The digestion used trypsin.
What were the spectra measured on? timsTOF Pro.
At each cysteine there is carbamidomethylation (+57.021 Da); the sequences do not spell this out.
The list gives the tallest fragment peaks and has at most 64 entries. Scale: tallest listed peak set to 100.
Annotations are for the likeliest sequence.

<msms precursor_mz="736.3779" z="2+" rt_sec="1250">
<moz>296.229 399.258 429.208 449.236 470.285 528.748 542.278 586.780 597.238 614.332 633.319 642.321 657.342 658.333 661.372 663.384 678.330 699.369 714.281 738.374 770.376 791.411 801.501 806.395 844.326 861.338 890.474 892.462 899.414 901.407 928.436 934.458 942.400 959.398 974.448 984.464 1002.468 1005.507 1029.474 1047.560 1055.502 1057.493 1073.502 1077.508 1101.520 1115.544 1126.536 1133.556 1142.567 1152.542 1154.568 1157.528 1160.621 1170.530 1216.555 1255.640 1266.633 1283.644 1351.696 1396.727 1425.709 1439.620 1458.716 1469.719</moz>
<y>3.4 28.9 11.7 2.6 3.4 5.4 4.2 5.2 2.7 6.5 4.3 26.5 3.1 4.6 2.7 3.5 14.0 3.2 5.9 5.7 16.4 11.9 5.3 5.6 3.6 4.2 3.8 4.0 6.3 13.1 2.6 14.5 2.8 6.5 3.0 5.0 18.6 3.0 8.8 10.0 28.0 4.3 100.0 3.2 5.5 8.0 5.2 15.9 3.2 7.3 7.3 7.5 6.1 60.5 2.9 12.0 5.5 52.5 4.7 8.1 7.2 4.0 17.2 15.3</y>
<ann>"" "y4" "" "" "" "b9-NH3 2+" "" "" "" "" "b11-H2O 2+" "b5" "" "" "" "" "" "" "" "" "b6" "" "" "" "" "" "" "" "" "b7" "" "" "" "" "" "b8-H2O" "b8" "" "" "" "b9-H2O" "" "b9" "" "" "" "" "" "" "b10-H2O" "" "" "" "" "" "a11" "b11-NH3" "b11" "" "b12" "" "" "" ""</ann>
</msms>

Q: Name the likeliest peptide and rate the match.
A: {"LVEYHQMTAPLIG": "confident, 99%"}

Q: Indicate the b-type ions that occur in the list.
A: b5, b6, b7, b8, b9, b11 and b12.

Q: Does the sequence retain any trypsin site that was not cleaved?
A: There are none.